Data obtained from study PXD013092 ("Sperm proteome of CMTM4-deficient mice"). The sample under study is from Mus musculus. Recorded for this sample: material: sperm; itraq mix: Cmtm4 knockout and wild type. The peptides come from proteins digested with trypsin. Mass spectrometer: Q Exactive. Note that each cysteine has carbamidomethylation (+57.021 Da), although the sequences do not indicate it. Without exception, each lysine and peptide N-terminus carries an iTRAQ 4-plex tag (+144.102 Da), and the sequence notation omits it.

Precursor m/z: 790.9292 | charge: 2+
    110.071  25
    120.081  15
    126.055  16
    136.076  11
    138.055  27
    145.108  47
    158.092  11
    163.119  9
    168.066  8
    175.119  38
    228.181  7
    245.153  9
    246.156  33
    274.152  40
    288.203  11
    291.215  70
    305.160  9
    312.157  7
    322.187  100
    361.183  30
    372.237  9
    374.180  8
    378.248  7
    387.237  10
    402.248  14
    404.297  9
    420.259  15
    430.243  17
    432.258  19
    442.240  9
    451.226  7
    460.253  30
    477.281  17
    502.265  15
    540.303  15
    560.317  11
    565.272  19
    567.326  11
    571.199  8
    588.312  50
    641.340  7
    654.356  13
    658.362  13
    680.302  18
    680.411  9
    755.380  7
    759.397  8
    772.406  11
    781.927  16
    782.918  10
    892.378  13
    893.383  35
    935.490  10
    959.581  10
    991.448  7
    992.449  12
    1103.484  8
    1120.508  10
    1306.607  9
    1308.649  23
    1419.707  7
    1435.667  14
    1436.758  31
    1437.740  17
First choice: ELDRNELFEK 99%
Modifications: only the fixed ones
Formula: C64[13C]6H113N17[15N]2O22
Error: -0.7 ppm
Explained intensity: 32%
Cleavages seen: 9 of 9
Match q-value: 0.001
Annotation:
291.22 y1
145.11 intact tag
274.15 b1
246.16 a1
781.93 precursor-H2O(2+)
120.08 immonium F
420.26 y2
502.27 b3
540.30 y7(2+)
402.25 y2-H2O
654.36 y9(2+)
658.36 b4
567.33 y3
772.41 b5
387.24 b2
680.41 y4
641.34 b4-NH3
451.23 b6(2+)
755.38 b5-NH3